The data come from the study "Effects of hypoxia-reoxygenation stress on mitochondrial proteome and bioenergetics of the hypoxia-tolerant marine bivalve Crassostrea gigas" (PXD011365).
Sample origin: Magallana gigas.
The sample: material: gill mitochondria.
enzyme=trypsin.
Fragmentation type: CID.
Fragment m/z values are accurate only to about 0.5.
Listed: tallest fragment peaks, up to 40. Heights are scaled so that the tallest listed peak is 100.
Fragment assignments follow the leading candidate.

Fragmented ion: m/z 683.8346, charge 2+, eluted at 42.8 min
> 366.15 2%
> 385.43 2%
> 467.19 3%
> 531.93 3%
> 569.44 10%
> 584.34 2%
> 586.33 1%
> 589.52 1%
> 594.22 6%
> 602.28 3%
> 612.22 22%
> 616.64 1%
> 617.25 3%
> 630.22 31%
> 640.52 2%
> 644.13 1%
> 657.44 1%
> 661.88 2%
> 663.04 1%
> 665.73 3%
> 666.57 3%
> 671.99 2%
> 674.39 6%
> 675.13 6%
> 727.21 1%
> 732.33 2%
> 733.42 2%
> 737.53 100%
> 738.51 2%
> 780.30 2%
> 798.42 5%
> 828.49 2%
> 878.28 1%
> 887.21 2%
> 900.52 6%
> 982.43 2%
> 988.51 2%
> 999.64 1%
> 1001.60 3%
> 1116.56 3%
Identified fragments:
366.15  b3
385.43  y3
467.19  b4
569.44  y5
602.28  a5
612.22  b5-H2O
630.22  b5
737.53  y7
738.51  y7 iso1
780.30  b7-H2O
798.42  b7
900.52  y8
982.43  b9
1001.60  y9
1116.56  y10
Leading candidate: SYDTYPAPSPLR
P(correct): 99%
Error: -1.3 ppm; Cleavages seen: 6 of 11; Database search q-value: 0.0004